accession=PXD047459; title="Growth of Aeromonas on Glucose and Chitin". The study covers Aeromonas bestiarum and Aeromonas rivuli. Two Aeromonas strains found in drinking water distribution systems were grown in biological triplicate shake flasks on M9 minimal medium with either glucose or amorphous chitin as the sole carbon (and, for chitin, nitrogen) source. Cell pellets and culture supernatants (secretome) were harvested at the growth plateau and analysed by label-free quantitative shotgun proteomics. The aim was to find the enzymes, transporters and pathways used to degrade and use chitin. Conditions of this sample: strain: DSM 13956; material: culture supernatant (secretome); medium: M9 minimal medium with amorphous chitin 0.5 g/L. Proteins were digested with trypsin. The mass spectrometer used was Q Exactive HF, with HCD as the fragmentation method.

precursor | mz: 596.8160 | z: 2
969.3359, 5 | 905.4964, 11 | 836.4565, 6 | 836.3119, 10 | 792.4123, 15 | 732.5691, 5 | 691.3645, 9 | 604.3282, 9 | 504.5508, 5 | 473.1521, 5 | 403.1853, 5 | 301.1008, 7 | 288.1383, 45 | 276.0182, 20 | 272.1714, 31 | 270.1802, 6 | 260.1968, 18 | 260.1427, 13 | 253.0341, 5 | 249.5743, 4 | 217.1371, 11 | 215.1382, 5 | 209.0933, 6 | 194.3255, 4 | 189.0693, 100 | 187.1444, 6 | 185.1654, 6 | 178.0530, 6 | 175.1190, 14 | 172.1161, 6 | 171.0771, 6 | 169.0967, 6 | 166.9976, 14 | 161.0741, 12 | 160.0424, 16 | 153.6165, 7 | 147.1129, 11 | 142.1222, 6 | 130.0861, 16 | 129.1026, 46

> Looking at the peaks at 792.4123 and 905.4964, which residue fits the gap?
The observed gap, 113.0841, agrees with the residue mass of leucine or isoleucine (L/I), 113.0841.

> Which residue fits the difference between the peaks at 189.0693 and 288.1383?
The match is valine (V): gap 99.0690, residue mass 99.0684.

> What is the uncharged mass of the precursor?
Applying (m/z − 1.00728) × 2 yields 1191.617 Da.

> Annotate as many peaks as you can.
147.11 [y1 +K]; 260.20 [y2 +L]; 604.33 [y6]; 691.36 [y7 +S]; 792.41 [y8 +T]; 905.50 [y9 +L]; 189.07 [b2 +MG]; 288.14 [b3 +V]; 129.10 [y1-H2O]; 130.09 [y1-NH3]; 161.07 [a2]; 260.14 [a3]; 187.14 [LT-CO internal]; 215.14 [LT internal]; 270.18 [GVL internal]

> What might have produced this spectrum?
{"MGVLTSGSAELK": 0.99}

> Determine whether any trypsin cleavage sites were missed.
The peptide contains none.